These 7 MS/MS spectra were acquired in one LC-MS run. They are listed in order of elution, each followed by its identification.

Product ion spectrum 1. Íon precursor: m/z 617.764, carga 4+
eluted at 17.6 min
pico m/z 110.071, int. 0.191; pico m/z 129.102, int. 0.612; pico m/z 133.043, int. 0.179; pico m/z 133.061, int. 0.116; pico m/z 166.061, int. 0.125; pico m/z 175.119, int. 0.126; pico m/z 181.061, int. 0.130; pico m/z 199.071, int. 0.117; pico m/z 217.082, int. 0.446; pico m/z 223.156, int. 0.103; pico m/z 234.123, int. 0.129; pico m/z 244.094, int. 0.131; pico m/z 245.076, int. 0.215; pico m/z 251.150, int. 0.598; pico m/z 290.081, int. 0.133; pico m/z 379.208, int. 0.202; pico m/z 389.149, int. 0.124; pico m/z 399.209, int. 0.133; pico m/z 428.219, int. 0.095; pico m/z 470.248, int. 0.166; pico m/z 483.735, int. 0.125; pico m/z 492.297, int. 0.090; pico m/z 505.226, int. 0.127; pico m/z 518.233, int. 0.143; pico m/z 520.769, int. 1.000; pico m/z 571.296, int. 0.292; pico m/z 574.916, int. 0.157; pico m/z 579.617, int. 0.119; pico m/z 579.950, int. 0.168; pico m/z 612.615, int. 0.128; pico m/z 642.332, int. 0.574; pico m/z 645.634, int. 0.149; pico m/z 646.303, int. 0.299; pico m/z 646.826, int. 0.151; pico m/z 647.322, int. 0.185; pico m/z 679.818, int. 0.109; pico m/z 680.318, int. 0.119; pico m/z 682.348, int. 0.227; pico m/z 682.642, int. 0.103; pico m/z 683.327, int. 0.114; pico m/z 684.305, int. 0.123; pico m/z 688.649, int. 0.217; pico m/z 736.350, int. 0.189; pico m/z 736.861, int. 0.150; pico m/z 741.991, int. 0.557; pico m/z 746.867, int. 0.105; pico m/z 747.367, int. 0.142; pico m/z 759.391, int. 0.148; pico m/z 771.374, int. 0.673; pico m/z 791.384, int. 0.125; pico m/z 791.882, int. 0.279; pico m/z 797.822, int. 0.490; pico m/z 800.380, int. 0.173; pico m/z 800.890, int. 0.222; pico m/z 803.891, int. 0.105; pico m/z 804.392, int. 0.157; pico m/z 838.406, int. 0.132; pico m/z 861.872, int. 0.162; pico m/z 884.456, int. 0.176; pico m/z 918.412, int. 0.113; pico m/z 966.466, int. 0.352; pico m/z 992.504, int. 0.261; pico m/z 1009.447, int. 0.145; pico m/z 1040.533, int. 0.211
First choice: DEC[Carbamidomethyl]EVLKGEEEDHVDHDQER (confidence 90%)
Formula: C98H150N30O43S
Matched intensity: 25%
Bonds covered: 9 of 19
Protein: AP-3 complex subunit delta-1 (Ap3d1, O54774)
Observed mass: 2467.027 Da
Residues whose order the peaks leave open: D1-E2, G8-D12, H13-D15, H16-E19
Peak assignments: 175.119: y1, 684.305: y5, 518.233: y8(2+), 797.822: y13(2+), 861.872: y14(2+), 574.916: y14(3+), 918.412: y15(2+), 612.615: y15(3+), 645.634: y16(3+), 688.649: y17(3+), 741.991: y18(3+), 245.076: b2, 217.082: a2, 389.149: int. C[Carbamidomethyl]EV, 110.071: immonium H, 133.043: immonium C(cam)
Apparently also in the isolation window: LHQLSGSDQLEATAHSR [z=3] - 251.150: b2, 379.208: b3, 399.209: y3, 470.248: y4, 492.297: b4, 571.296: y5, 642.332: y6, 771.374: y7, 838.406: b8, 884.456: y8, 966.466: b9

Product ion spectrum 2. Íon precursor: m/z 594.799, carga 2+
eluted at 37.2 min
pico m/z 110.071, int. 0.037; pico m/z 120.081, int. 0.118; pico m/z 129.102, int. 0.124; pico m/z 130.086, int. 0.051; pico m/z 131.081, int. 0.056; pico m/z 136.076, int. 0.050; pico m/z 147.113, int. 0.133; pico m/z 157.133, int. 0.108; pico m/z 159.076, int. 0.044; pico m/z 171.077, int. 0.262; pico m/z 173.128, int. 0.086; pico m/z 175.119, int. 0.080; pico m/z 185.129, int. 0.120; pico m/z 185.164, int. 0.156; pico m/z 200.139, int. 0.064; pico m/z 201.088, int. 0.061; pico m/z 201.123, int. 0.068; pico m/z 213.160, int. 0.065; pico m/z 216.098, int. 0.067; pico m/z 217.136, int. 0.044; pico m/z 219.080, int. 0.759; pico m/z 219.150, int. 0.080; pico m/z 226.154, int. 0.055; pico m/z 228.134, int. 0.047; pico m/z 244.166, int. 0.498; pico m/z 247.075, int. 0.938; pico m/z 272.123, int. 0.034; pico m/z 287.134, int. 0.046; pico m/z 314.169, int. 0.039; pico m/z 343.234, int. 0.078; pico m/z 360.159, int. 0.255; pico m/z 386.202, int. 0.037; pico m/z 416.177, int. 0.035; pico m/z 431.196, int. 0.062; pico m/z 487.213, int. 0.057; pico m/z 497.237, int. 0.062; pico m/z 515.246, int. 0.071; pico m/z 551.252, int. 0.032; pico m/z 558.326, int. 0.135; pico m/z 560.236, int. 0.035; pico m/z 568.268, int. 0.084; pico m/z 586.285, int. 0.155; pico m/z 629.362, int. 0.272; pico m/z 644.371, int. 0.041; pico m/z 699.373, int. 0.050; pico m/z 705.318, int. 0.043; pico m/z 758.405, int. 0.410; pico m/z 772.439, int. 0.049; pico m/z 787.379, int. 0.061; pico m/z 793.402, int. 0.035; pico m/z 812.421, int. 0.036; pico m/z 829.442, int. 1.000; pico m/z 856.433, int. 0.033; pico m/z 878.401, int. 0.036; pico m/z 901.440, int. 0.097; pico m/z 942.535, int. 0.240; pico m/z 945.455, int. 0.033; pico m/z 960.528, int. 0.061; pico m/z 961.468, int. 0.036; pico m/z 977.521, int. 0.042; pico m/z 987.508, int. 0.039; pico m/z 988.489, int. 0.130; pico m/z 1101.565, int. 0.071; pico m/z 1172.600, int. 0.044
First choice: DMIAEASQVPK (confidence 99%)
Formula: C50H85N13O18S
Matched intensity: 70%
Bonds covered: 8 of 10
Protein: Large ribosomal subunit protein mL62 (Mrpl58, Q8R035)
Observed mass: 1187.583 Da
Residues whose order the peaks leave open: D1-M2, S7-Q8
Peak assignments: 147.113: y1, 244.166: y2, 343.234: y3, 558.326: y5, 629.362: y6, 758.405: y7, 829.442: y8, 247.075: b2, 360.159: b3, 431.196: b4, 560.236: b5, 129.102: y1-H2O, 130.086: y1-NH3, 226.154: y2-H2O, 812.421: y8-NH3, 219.080: a2, 586.285: p-NH3(2+), 131.081: int. AS-CO, 157.133: int. IA-CO, 159.076: int. AS, 185.129: int. IA, 200.139: int. QV-CO, 201.088: int. AE, 216.098: int. SQ, 228.134: int. QV, 272.123: int. AEA, 287.134: int. ASQ, 314.169: int. IAE, 386.202: int. ASQV, 416.177: int. EASQ

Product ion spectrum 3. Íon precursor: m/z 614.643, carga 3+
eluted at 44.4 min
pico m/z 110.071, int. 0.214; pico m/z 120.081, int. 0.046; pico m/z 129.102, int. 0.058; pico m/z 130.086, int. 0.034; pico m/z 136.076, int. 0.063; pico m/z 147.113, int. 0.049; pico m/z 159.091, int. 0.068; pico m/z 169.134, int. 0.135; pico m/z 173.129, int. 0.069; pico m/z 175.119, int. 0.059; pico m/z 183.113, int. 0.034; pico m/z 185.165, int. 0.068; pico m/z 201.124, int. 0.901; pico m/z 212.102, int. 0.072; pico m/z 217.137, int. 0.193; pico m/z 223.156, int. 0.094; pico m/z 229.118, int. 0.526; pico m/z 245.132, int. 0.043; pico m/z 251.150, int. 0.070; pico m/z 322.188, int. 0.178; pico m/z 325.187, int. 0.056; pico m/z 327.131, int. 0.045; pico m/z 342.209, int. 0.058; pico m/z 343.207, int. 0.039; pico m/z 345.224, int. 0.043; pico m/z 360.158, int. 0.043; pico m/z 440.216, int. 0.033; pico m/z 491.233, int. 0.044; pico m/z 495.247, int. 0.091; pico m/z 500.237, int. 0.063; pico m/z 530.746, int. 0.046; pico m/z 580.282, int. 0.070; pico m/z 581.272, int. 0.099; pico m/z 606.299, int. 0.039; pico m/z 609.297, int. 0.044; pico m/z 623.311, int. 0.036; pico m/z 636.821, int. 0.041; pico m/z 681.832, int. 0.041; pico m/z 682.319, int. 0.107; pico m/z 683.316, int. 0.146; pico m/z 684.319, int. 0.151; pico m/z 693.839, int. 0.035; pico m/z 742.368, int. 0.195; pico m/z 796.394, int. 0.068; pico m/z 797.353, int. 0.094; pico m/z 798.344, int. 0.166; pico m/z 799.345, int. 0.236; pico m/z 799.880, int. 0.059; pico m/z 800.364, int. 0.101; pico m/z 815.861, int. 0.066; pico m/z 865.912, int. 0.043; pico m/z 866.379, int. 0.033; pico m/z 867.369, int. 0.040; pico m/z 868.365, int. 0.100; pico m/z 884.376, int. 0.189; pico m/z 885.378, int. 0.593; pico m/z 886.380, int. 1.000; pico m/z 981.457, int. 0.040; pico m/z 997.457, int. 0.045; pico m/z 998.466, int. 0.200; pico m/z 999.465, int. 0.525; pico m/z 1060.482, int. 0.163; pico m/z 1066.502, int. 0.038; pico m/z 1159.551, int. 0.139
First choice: HILFQHGGQDTQFWK (confidence 90%)
Formula: C86H120N24O22
Matched intensity: 10%
Bonds covered: 4 of 14
Protein: F-box only protein 6 (Fbxo6, Q9QZN4)
Observed mass: 1840.907 Da
Residues whose order the peaks leave open: H1-I2, L3-H6, G7-Q12, F13-W14
Peak assignments: 147.113: y1, 1066.502: y9, 796.394: y13(2+), 251.150: b2, 681.832: b12(2+), 129.102: y1-H2O, 130.086: y1-NH3, 609.297: b11-NH3(2+), 223.156: a2, 110.071: immonium H, 120.081: immonium F, 159.091: immonium W
Apparently also in the isolation window: DIISDTSGDFR [z=2] - 175.119: y1, 229.118: b2, 322.188: y2, 581.272: y5, 682.319: y6, 884.376: y8, 997.457: y9

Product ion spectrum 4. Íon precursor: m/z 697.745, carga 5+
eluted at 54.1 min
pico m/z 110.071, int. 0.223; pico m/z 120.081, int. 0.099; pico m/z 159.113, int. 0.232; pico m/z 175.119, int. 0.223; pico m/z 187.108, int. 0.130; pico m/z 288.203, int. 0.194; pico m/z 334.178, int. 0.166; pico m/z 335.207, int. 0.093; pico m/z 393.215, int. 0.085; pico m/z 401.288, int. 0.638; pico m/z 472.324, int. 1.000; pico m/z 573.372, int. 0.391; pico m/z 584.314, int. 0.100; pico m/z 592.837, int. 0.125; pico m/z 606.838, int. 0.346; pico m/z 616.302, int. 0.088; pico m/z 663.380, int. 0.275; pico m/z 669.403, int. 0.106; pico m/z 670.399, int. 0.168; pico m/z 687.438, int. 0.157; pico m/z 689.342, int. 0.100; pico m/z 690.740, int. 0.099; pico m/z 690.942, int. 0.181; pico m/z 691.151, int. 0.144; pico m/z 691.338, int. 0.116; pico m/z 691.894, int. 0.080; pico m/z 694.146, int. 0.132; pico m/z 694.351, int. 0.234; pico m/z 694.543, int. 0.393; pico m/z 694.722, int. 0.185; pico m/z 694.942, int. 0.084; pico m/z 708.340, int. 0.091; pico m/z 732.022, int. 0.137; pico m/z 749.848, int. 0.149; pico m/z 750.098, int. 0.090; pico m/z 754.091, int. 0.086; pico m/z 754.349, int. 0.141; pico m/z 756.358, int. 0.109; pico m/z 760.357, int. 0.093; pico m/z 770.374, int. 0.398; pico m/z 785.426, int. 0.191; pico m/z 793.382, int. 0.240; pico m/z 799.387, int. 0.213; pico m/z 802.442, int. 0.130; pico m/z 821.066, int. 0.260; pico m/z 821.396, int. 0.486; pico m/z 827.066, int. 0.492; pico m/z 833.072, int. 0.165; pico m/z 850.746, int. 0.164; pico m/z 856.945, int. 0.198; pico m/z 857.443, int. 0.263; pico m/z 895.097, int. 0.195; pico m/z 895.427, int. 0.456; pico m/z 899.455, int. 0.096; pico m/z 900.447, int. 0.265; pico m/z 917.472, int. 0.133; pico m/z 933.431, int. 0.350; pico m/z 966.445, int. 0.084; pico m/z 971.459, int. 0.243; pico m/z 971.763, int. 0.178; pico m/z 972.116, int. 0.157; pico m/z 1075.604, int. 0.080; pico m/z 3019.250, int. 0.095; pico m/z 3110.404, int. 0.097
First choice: SVFLHHLQIHLGAGSDSHEQDSTADDNTALLR (confidence 99%)
Formula: C148H230N46O52
Matched intensity: 65%
Bonds covered: 22 of 31
Protein: Integrin alpha-11 (Itga11, P61622)
Observed mass: 3483.689 Da
Residues whose order the peaks leave open: S1-V2, L4-H5, H6-I9, A13-D16, H18-E19
Peak assignments: 175.119: y1, 288.203: y2, 401.288: y3, 472.324: y4, 573.372: y5, 802.442: y7, 917.472: y8, 187.108: b2, 334.178: b3, 584.314: b5, 1075.604: b9, 606.838: b10(2+), 663.380: b11(2+), 691.894: b12(2+), 856.945: b16(2+), 900.447: b17(2+), 689.342: b19(3+), 732.022: b20(3+), 770.374: b21(3+), 799.387: b22(3+), 833.072: b23(3+), 895.097: b25(3+), 933.431: b26(3+), 971.459: b27(3+), 669.403: y6-H2O, 670.399: y6-NH3, 335.207: y6-H2O(2+), 785.426: y7-NH3, 393.215: y7-NH3(2+), 899.455: y8-H2O, 159.113: a2, 694.146: p-H2O(5+), 694.351: p-NH3(5+), 110.071: immonium H, 120.081: immonium F, 857.443: b16(2+) isotope, 895.427: b25(3+) isotope

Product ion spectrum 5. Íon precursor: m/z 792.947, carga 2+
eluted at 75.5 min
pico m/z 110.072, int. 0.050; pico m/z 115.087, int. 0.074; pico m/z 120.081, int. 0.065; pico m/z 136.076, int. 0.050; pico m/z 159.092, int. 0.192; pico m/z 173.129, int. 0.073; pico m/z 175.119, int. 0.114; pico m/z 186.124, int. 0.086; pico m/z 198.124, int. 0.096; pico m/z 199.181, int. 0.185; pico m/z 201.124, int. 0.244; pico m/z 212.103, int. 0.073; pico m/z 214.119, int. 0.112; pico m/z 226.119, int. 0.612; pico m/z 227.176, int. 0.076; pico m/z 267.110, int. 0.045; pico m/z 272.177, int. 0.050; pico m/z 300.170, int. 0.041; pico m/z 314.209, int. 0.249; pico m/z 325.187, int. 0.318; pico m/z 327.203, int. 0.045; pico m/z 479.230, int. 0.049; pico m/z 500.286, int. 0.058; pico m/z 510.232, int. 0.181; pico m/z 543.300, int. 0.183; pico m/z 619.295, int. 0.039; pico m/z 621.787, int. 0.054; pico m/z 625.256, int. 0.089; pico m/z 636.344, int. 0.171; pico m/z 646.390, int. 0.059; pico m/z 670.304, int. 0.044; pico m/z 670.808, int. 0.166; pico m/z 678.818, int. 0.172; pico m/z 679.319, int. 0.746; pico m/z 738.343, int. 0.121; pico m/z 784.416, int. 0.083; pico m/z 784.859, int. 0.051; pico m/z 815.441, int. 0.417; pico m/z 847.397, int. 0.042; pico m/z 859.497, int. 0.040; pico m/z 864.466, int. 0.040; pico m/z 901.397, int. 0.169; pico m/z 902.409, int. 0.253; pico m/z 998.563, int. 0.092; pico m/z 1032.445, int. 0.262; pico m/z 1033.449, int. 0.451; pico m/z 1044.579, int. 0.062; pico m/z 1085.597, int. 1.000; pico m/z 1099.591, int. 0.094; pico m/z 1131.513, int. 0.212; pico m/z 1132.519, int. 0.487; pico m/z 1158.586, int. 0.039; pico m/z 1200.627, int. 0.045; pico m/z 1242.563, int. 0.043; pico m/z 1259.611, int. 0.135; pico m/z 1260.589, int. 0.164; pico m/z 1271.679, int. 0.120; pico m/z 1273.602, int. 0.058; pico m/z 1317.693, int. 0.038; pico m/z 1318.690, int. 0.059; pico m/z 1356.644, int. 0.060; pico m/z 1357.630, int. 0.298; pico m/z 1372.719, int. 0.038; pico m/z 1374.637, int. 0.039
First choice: TVLWPENVSVSVVR (confidence 90%)
Formula: C72H117N19O21
Matched intensity: 26%
Bonds covered: 6 of 13
Observed mass: 1583.879 Da
Residues whose order the peaks leave open: T1-V2, P5-E6, N7-V8, S9-V13
Peak assignments: 175.119: y1, 646.390: y6, 859.497: y8, 1085.597: y10, 543.300: y10(2+), 1271.679: y11, 636.344: y11(2+), 201.124: b2, 314.209: b3, 500.286: b4, 173.129: a2, 784.416: p-NH3(2+), 159.092: immonium W
Apparently also in the isolation window: LLPQVMYLDGYDR [z=2] - 227.176: b2, 510.232: y4, 625.256: y5, 738.343: y6, 1032.445: y8, 1131.513: y9

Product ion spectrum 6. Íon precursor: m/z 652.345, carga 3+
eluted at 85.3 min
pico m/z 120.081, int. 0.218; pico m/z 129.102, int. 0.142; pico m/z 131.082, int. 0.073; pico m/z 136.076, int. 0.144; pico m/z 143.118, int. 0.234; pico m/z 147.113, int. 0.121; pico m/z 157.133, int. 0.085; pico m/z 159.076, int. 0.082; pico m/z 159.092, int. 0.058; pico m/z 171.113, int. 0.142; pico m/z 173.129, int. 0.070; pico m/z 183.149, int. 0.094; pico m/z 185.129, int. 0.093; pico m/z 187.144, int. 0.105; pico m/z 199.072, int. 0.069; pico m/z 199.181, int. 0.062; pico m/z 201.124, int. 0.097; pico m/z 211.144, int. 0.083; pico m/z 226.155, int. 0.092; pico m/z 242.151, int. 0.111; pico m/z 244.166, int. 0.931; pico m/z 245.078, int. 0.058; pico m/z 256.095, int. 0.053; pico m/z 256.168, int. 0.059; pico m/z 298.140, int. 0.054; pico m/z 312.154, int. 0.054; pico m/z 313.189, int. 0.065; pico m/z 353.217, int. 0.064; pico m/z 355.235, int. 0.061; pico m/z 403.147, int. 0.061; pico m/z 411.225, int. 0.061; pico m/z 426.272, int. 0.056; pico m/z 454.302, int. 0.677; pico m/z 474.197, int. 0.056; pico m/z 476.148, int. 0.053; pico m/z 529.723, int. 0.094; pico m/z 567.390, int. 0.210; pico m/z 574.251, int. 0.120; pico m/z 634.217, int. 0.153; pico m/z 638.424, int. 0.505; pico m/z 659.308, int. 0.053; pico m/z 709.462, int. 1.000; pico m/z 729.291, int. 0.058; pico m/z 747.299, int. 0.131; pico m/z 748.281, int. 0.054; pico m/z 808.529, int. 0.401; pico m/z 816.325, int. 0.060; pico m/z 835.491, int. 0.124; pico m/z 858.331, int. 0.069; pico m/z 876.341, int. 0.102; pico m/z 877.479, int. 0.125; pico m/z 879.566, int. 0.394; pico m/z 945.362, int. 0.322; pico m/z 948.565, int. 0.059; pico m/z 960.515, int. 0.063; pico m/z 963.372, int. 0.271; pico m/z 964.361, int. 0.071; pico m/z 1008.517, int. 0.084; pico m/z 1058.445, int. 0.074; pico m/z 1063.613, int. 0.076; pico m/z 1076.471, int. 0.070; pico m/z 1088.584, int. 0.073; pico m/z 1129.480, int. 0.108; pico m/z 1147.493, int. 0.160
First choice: GTDEC[Carbamidomethyl]AIESIAVAAIPIPK (confidence 99%)
Formula: C85H143N21O29S
Matched intensity: 79%
Bonds covered: 14 of 18
Protein: Dipeptidyl peptidase 1 (Ctsc, P97821)
Observed mass: 1954.013 Da
Residues whose order the peaks leave open: G1-T2, D3-E4, C5-A6, P16-I17
Peak assignments: 147.113: y1, 244.166: y2, 454.302: y4, 567.390: y5, 638.424: y6, 709.462: y7, 355.235: y7(2+), 808.529: y8, 879.566: y9, 159.076: b2, 403.147: b4, 634.217: b6, 747.299: b7, 876.341: b8, 963.372: b9, 1147.493: b11, 129.102: y1-H2O, 226.155: y2-H2O, 256.095: b3-H2O, 729.291: b7-H2O, 858.331: b8-H2O, 945.362: b9-H2O, 1058.445: b10-H2O, 1129.480: b11-H2O, 131.082: a2, 143.118: int. AV-CO, 157.133: int. AI-CO, 171.113: int. AV, 173.129: int. SI-CO, 183.149: int. IP-CO, 185.129: int. AI, 201.124: int. SI, 211.144: int. IP, 242.151: int. AVA, 245.078: int. DE, 256.168: int. AAI, 313.189: int. AVAA, 353.217: int. AAIP, 476.148: int. DEC[Carbamidomethyl]A

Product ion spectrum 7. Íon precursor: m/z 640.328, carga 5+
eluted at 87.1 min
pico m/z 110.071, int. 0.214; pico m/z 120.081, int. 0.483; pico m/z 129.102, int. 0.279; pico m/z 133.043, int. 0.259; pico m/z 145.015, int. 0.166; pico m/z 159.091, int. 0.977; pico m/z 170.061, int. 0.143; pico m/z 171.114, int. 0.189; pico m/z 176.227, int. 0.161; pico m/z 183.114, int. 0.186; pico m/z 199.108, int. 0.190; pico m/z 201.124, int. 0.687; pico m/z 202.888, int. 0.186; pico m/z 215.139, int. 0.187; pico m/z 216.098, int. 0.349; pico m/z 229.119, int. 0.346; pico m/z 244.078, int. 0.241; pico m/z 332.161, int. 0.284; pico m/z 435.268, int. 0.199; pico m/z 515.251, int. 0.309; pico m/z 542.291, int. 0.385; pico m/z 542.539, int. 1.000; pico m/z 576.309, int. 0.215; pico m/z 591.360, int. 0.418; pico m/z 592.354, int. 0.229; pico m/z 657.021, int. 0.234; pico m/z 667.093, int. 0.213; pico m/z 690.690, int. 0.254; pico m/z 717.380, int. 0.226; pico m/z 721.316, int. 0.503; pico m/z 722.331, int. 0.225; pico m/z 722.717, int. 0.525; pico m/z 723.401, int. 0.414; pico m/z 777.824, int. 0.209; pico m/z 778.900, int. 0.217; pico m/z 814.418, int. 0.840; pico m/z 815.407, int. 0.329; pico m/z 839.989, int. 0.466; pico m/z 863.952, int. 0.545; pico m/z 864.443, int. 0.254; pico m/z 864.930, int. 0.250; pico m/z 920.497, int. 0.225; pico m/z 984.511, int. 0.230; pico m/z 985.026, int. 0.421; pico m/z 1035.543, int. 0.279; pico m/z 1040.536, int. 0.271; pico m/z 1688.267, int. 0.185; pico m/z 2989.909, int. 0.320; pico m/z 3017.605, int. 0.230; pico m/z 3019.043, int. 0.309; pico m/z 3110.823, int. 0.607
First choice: DLSQAPFSWPTGALVAQAC[Carbamidomethyl]HAATAALHLHR (confidence 90%)
Formula: C142H217N43O40S
Matched intensity: 37%
Bonds covered: 8 of 29
Protein: Putative peptidyl-tRNA hydrolase PTRHD1 (Ptrhd1, D3Z4S3)
Observed mass: 3196.604 Da
Residues whose order the peaks leave open: D1-L2, S3-A5, P6-W9, P10-T11, G12-A13, Q17-R30
Peak assignments: 778.900: y14(2+), 814.418: y15(2+), 863.952: y16(2+), 576.309: y16(3+), 920.497: y17(2+), 984.511: y19(2+), 722.717: y21(3+), 229.119: b2, 515.251: b5, 201.124: a2, 332.161: int. PFS, 110.071: immonium H, 120.081: immonium F, 133.043: immonium C(cam), 159.091: immonium W

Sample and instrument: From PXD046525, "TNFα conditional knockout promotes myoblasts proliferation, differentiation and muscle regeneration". The sample was prepared from Mus musculus. The sample: material: primary myoblasts; genotype: floxed control (Tnf flox); time: 2 days differentiation; extract: cytoplasmic protein fraction. Digestion protease: trypsin. Mass spectrometer Orbitrap Exploris 480, fragmentation HCD.